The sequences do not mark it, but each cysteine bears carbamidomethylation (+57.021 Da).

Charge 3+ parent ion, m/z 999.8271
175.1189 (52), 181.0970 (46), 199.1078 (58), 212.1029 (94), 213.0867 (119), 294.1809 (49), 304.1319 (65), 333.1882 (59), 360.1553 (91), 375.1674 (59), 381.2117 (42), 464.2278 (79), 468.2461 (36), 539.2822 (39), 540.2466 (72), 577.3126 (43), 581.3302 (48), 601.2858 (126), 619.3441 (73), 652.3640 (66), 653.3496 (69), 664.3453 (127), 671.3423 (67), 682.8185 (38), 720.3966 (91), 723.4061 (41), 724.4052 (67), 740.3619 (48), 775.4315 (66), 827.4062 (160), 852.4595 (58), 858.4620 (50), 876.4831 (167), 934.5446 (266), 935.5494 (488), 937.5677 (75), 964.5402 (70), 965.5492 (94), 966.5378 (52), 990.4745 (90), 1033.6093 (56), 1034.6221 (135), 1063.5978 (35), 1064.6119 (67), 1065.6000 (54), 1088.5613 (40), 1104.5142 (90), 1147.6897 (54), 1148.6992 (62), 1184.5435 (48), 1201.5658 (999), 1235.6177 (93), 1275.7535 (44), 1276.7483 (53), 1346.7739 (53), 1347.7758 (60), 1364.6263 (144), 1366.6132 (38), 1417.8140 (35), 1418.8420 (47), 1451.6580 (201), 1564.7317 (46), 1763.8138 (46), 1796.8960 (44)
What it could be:
1. GVKVDYLTPDFPTLSYPNYYSLMTGR: 99%
Modified residues: none; Formula: C139H205N31O41S; Calculated mass: 2996.4630 Da; Bonds covered: 15 of 25; From protein: Glycerophosphocholine choline phosphodiesterase ENPP6 (ENPP6, F1N5C8); Location: 57-82; Organism: Bos taurus; Residues whose order the peaks leave open: G1-L7, P9-D10, F11-T13, T24-G25
Fragment ions: {"175.1189": "y1", "333.1882": "y3", "464.2278": "y4", "577.3126": "y5", "664.3453": "y6", "827.4062": "y7", "990.4745": "y8", "1104.5142": "y9", "1201.5658": "y10", "601.2858": "y10^2", "1364.6263": "y11", "682.8185": "y11^2", "1451.6580": "y12", "1564.7317": "y13", "775.4315": "b7", "876.4831": "b8", "1088.5613": "b10", "1796.8960": "b16", "1184.5435": "y10-NH3", "181.0970": "int(TP-H2O)", "199.1078": "int(TP)", "212.1029": "int(PN)", "213.0867": "int(PD)", "360.1553": "int(PDF)", "375.1674": "int(YPN)", "671.3423": "int(PDFPTL)"}
Further peaks fit a co-eluting peptide: LDPAALAAQLVPAPAPAAALR/2 at m/z 999.08, with b5 468.2461, b6 581.3302, b7 652.3640, b8 723.4061, y10 934.5446, b10 964.5402, y11 1033.6093

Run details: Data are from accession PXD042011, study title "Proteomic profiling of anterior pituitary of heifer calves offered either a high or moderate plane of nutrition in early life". Biological source: Bos taurus. The digest was prepared with trypsin. Measured on Q Exactive HF (HCD).